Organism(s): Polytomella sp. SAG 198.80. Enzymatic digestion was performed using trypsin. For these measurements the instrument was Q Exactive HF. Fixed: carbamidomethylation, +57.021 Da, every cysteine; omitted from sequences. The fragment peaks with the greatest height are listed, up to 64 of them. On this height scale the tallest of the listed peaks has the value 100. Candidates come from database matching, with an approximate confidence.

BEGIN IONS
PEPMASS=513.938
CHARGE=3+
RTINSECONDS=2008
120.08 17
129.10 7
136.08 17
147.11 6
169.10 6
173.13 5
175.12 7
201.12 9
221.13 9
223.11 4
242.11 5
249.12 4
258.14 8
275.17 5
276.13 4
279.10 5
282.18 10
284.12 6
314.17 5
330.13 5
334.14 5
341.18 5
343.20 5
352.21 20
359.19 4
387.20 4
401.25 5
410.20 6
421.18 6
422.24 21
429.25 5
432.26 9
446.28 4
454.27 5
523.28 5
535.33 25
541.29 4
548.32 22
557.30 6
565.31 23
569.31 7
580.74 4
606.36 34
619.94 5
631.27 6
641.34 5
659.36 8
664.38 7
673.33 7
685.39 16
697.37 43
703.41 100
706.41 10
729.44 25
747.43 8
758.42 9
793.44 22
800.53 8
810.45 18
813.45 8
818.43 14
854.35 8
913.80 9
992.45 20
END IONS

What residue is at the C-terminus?
Lysine (K).

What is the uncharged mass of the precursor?
Taking the proton mass 1.00728 off the m/z and then multiplying by 3 gives 1538.792 Da.

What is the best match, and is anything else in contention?
VTGTLSYDPALFQK
Confidence in the match: near certain, 99%
Other possibilities: none in contention

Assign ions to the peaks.
| m/z | ion |
|---|---|
| 120.08 | imm. F |
| 129.10 | y(1)-18 |
| 136.08 | imm. Y |
| 147.11 | y(1) |
| 169.10 | internal PA |
| 173.13 | a(2) |
| 201.12 | b(2) |
| 258.14 | b(3) |
| 275.17 | y(2) |
| 276.13 | internal FQ |
| 279.10 | internal YD |
| 282.18 | internal PAL |
| 284.12 | internal DPA |
| 341.18 | b(4)-18 |
| 352.21 | y(6)^2 |
| 359.19 | b(4) |
| 422.24 | y(3) |
| 429.25 | internal PALF |
| 454.27 | b(5)-18 |
| 535.33 | y(4) |
| 541.29 | b(6)-18 |
| 557.30 | internal PALFQ |
| 606.36 | y(5) |
| 703.41 | y(6) |
| 818.43 | y(7) |